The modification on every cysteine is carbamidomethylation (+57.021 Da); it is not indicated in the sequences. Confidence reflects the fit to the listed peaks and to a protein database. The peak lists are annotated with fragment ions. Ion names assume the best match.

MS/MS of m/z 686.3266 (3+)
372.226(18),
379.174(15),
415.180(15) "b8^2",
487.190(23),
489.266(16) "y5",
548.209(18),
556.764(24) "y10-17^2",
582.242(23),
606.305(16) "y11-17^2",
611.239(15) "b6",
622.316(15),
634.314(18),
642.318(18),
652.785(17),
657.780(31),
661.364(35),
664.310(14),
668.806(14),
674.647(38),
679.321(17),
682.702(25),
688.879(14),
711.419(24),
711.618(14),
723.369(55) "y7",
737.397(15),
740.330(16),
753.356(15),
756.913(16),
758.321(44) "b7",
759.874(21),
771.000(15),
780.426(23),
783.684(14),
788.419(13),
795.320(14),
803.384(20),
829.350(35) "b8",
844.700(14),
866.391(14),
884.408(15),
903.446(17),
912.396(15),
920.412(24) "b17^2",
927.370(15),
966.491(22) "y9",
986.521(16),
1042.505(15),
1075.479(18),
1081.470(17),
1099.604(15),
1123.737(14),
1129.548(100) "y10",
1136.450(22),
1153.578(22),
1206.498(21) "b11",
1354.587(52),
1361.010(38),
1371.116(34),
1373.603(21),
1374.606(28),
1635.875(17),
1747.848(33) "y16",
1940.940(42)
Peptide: DHGETAFAVYDKFSVGDAK
Reliability: very strong, 99%
Elemental formula: C92H133N23O31; Error: +2.0 ppm; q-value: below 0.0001; Species: Homo sapiens; Precursor neutral mass: 2055.958 Da

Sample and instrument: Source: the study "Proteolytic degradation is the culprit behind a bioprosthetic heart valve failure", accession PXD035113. The biological source of the sample is Homo sapiens. Protein digestion was performed with trypsin. The instrument in this experiment was maXis.